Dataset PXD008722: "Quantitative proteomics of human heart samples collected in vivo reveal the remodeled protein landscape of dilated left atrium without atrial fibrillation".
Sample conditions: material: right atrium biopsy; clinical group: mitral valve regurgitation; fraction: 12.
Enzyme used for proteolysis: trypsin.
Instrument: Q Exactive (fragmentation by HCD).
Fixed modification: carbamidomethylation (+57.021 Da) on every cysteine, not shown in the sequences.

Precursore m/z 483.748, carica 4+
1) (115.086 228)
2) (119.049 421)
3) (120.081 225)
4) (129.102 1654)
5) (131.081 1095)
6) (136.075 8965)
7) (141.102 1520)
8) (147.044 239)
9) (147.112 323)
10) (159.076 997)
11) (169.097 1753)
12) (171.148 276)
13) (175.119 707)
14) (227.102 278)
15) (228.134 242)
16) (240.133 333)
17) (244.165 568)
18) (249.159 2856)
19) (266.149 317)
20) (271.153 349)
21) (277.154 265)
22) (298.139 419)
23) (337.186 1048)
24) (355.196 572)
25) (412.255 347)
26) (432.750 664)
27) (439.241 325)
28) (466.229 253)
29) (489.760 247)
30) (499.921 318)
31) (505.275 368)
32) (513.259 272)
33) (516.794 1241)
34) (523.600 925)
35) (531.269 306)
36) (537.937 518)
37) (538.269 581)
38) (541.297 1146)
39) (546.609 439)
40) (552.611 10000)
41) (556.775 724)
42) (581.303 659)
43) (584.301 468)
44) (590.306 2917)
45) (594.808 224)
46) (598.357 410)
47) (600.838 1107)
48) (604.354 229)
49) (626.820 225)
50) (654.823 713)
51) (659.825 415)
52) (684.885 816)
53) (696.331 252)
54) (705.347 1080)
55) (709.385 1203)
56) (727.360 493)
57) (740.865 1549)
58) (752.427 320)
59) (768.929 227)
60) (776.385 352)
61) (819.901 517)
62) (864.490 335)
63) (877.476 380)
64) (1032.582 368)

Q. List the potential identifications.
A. YLSAATGRPYRDTAAYR (98%)

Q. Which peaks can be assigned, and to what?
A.
| m/z | ion |
|---|---|
| 131.081 | int SA-28 |
| 136.075 | Y immonium |
| 159.076 | int SA |
| 175.119 | y1 |
| 249.159 | a2 |
| 277.154 | b2 |
| 499.921 | y13^3 |
| 523.600 | y14^3 |
| 552.611 | y15^3 |
| 556.775 | y9^2 |
| 581.303 | y5 |
| 590.306 | y16^3 |
| 654.823 | y11-17^2 |
| 696.331 | y6 |
| 705.347 | y12-17^2 |
| 740.865 | y13-17^2 |
| 776.385 | y14-17^2 |
| 819.901 | y15-17^2 |